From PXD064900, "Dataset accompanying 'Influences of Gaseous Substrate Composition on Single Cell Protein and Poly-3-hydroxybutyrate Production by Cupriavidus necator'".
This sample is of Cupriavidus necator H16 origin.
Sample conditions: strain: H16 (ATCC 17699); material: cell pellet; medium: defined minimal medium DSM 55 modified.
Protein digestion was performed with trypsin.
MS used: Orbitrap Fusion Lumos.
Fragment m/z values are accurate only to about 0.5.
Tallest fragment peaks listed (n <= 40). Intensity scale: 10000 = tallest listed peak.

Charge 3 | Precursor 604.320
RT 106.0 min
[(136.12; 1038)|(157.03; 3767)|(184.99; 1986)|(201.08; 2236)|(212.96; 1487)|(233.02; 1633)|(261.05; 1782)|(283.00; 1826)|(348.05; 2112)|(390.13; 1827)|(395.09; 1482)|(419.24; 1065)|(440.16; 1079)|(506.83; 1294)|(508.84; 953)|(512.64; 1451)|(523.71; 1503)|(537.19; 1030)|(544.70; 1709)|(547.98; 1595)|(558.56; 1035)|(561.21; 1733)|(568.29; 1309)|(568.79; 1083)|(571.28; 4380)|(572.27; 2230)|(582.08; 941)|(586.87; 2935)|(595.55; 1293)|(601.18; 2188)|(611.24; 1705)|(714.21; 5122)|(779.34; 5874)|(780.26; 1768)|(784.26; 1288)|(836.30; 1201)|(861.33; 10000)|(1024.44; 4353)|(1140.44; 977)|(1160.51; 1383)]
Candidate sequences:
* DLPDPLGGPAVPAADLHR (prob. 90%)
Chemical formula: C80H127N23O25 | Theoretical neutral mass: 1809.9373 Da | Cleavages seen: 4 of 17 | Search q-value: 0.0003 | Taxon: Cupriavidus necator | Measured neutral mass: 1809.938 Da
Peak assignments: 157.03 = y1-H2O or y2++ | 201.08 = a2 | 390.13 = y7++ | 523.71 = y10++ | 601.18 = b13++ | 611.24 = y5 | 779.34 = y7 | 780.26 = y7 isotope | 1160.51 = y12